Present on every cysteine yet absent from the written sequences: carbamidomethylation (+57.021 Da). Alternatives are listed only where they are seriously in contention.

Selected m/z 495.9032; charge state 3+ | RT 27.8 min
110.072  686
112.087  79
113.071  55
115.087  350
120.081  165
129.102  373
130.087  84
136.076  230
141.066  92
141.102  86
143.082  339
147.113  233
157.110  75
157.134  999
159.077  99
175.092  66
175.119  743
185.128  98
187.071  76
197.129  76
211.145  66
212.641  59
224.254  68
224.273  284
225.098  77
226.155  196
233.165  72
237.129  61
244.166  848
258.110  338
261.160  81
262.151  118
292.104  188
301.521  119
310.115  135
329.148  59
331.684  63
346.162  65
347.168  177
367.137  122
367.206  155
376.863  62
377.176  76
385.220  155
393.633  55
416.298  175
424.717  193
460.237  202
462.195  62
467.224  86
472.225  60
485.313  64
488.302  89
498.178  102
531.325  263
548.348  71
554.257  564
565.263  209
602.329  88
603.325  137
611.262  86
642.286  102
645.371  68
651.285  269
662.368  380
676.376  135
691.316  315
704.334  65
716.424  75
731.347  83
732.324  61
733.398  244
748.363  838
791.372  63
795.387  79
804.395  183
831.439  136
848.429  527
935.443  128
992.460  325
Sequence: AIGDHGMLHSYER, firm, 99%
Modified residues: none
Chemical formula: C63H96N20O20S
Calculated mass: 1484.6830 Da
Matched intensity: 36%
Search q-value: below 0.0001
Taxon: Streptomyces peucetius
Precursor neutral mass: 1484.688 Da
Peak annotations: a2 (157.13), y1 (175.12), imm H (110.07), y4 (554.26), y8 (992.46), y5 (691.32), y11²⁺ (651.29), imm Y (136.08), y9²⁺ (565.26), y6 (804.40), GDH internal (310.12), y7 (935.44), GDHG internal (367.14), y11-H2O²⁺ (642.29), b2 (185.13), y3 (467.22), imm R-NH3 (112.09), b8 (795.39), y1-H2O (157.11), y5²⁺ (346.16), y12³⁺ (472.23)

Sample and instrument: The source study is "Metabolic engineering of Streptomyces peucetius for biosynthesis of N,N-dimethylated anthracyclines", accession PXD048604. The sample was sourced from Streptomyces peucetius subsp. caesius. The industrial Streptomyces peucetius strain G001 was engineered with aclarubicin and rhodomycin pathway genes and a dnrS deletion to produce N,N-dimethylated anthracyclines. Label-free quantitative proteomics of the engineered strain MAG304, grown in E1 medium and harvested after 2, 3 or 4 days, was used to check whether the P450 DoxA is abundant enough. Enzymatic digestion was performed using trypsin. Peptides were fragmented with HCD and the spectra were recorded on Q Exactive HF.